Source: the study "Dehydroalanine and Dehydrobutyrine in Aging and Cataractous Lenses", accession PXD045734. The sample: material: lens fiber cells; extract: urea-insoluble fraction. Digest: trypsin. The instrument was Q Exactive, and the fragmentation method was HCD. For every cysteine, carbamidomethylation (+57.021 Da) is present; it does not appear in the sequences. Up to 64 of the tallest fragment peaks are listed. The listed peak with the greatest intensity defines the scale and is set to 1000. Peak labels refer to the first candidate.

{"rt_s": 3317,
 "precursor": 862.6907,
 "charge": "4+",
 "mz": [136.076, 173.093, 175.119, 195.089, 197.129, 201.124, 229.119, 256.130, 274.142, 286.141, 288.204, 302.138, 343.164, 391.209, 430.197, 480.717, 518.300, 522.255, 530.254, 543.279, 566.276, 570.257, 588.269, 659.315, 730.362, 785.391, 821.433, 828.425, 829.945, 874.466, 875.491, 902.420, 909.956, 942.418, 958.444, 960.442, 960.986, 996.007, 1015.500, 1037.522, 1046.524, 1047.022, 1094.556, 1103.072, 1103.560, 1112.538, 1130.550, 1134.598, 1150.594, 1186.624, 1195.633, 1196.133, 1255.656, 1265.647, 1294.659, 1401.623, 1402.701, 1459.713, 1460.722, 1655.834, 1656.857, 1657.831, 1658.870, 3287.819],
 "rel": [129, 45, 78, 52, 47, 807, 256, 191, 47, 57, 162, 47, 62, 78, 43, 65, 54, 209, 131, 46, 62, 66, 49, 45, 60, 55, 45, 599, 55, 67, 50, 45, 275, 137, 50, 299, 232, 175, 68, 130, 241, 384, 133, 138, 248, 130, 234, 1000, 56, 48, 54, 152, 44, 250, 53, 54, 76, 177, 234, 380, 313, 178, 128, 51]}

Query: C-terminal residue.
Arginine (R)

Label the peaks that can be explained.
175.119 [y(1) +R]; 288.204 [y(2) +I]; 518.300 [y(4) +TE]; 874.466 [y(7) +GWL]; 1037.522 [y(8) +Y]; 1134.598 [y(9) +P]; 1265.647 [y(10) +M]; 1402.701 [y(11) +H]; 1459.713 [y(12) +G]; 730.362 [y(12)++]; 1655.834 [y(14) +PV]; 828.425 [y(14)++]; 909.956 [y(15)++ +Y]; 996.007 [y(17)++ +AT]; 1046.524 [y(18)++ +T]; 1103.072 [y(19)++ +L]; 229.119 [b(2) +DL]; 286.141 [b(3) +G]; 343.164 [b(4) +G]; 430.197 [b(5) +S]; 588.269 [b(7) +SA]; 960.442 [b(11)]; 1130.550 [b(13) +VA]; 1094.556 [y(19)-NH3++]; 1150.594 [y(20)-H2O++]; 1186.624 [y(21)-NH3++]; 1657.831 [y(32)-H2O++]; 570.257 [b(7)-H2O]; 942.418 [b(11)-H2O]; 1112.538 [b(13)-H2O]; 201.124 [a(2)]; 173.093 [int(AT)]; 195.089 [int(GH)]; 197.129 [int(PV)]; 256.130 [int(TAT-H2O)]; 274.142 [int(TAT)]; 302.138 [int(ATE)]; 391.209 [int(PVGH)]; 522.255 [int(PVGHM)]; 136.076 [immonium Y]; 1047.022 [y(18)++ M+1]; 1460.722 [y(12) M+1]

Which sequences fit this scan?
DLGGSSAATEAVAILTATYPVGHMPYGWLTEIR
ID confidence: 99%

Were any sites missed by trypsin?
No site was missed.